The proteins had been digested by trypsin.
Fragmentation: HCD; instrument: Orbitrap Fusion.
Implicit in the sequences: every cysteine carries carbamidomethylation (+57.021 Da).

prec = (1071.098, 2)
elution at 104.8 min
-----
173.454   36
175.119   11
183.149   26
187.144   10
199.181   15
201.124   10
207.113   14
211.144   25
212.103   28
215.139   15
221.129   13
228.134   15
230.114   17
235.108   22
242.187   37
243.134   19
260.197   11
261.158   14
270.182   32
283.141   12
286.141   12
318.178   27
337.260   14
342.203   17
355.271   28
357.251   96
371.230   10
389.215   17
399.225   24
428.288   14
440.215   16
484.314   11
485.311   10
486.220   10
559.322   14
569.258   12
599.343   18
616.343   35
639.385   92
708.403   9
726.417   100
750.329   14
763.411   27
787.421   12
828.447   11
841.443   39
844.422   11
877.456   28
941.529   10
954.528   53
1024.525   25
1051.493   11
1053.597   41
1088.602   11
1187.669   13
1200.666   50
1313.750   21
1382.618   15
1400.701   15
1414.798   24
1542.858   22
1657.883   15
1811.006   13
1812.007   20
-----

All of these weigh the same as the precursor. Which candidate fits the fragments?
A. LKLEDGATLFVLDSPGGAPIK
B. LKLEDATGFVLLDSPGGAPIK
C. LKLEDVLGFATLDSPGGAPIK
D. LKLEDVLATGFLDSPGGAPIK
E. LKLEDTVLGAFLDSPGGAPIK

LKLEDGATLFVLDSPGGAPIK, option A. Tally of matched b and y ions: 22 for A, 18 for B, 16 for C, 16 for D and 16 for E.

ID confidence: 0.99
Peak identities: {"183.149": "internal-PI-CO", "187.144": "internal-TL-CO", "211.144": "internal-PI", "212.103": "internal-PGG", "215.139": "internal-TL", "230.114": "internal-GAT", "242.187": "b2", "243.134": "internal-LE", "260.197": "y2", "283.141": "internal-PGGA", "337.260": "b3-H2O", "355.271": "b3", "357.251": "y3", "371.230": "internal-KLE", "428.288": "y4", "484.314": "b4", "485.311": "y5", "599.343": "b5", "639.385": "y7", "726.417": "y8", "763.411": "y16-NH3²⁺", "828.447": "b8", "841.443": "y9", "941.529": "b9", "954.528": "y10", "1053.597": "y11", "1088.602": "b10", "1187.669": "b11", "1200.666": "y12", "1313.750": "y13", "1414.798": "y14", "1542.858": "y16", "1657.883": "y17"}